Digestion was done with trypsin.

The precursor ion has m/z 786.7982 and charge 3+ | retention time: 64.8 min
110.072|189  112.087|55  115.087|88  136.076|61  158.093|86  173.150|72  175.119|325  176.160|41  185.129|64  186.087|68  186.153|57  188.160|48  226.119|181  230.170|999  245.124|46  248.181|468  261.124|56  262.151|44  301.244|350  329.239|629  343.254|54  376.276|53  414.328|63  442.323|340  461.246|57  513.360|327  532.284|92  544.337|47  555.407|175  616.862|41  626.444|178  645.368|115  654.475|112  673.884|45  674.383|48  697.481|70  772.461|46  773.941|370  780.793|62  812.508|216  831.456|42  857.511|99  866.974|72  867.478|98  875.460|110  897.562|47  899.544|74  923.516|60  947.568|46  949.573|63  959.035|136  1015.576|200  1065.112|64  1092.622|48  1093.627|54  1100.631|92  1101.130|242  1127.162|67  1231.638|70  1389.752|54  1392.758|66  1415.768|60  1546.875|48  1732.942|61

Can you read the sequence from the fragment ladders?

Charge 3+ and m/z 786.7982 put the neutral mass of the precursor at 2357.373 Da.

y ladder, starting at 19.018 for water plus a proton, read from the C-terminus:
y1 175.119: +156.101 = R
y2 262.151: +87.032 = S
y4 461.246: +199.095 = a mass that would fit A + Q
y5 532.284: +71.038 = A
y6 645.368: +113.084 = L/I
y8 875.460: +230.092 = a mass that would fit E + T, or M + V
y(n) 1546.875: +671.415 = an unresolved gap
y(n) 1732.942: +186.067 = a mass that would fit W, or A + D, or E + G
Whole peptide (MH+) minus the last y ion: 625.44 = an unresolved gap

b ladder from the N-terminus, baseline proton = 1.007:
b1 329.239: +328.232 = V with the terminal +229.16
b2 442.323: +113.084 = L/I
b3 513.360: +71.037 = A
b4 626.444: +113.084 = L/I
b5 697.481: +71.037 = A
b6 812.508: +115.027 = D
b7 899.544: +87.036 = S

Across the two ladders, b 899.544 to the complement of y 875.460: 584.38 = an unresolved gap

What the steps support is [+229.1629]-VLALADS[584.38][230.092]LA[199.095]SR; they leave the rest open. L is written for L/I.

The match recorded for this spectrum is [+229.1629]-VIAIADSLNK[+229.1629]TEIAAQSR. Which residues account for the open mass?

The gap of 584.38 is LNK[+229.1629], calculated 584.385.
The gap of 230.092 is TE, calculated 230.090.
The gap of 199.095 is AQ, calculated 199.096.
Calculated mass 2357.368 Da; observed 2357.373 Da.

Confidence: 99%
Peak identities:
immonium R-NH3 112.087
y1-NH3 158.093
y1 175.119
internal-IA 185.129
cleaved tag 230.170
y2-NH3 245.124
y2 262.151
a1 301.244
b1 329.239
a2 414.328
b2 442.323
y4 461.246
b3 513.360
y5 532.284
y9++ 616.862
b4 626.444
y6 645.368
y10++ 673.884
y10++ isotope 674.383
b5 697.481
y12++ 773.941
precursor-H2O+++ 780.793
b6 812.508
y13++ 831.456
b12++ 857.511
y14++ 866.974
y14++ isotope 867.478
y8 875.460
b7 899.544
y15++ 923.516
b14++ 949.573
y16++ 959.035
y17++ 1015.576
y12 1546.875
y14 1732.942